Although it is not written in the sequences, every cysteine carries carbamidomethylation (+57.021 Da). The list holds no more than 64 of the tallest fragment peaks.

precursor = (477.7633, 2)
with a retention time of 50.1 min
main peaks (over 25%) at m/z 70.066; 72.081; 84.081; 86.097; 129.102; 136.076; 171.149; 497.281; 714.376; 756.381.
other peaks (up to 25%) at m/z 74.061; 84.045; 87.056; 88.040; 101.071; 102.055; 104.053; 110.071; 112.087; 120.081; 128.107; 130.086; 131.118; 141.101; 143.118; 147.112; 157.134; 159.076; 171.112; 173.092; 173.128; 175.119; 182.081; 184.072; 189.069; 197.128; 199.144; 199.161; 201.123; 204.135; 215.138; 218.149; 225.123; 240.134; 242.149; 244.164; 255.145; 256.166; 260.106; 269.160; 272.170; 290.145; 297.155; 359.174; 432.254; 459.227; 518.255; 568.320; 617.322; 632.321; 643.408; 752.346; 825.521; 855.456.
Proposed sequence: VVGMAPGAPR, 99%
Mods: none; Error: +0.4 ppm; Share of listed intensity explained: 38%; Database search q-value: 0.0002; Measured neutral mass: 953.512 Da; Order not fixed by the main ion series: P6-A8
Fragment ions:
| m/z | ion |
|---|---|
| 72.08 | V immonium |
| 756.38 | y(8) |
| 171.15 | a(2) |
| 497.28 | y(5) |
| 70.07 | P immonium |
| 175.12 | y(1) |
| 199.14 | b(2) |
| 568.32 | y(6) |
| 256.17 | b(3) |
| 104.05 | M immonium |
| 359.17 | internal VGMA |
| 112.09 | R-NH3 immonium |
| 255.15 | y(2)-NH3 |
| 272.17 | y(2) |
| 855.46 | y(9) |
| 260.11 | internal GMA |
| 297.16 | internal APGA |

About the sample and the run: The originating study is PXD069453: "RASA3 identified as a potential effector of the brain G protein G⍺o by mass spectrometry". The sample analysed here came from Mus musculus. Digestion of the proteins employed trypsin. Instrument of acquisition: Q Exactive Plus.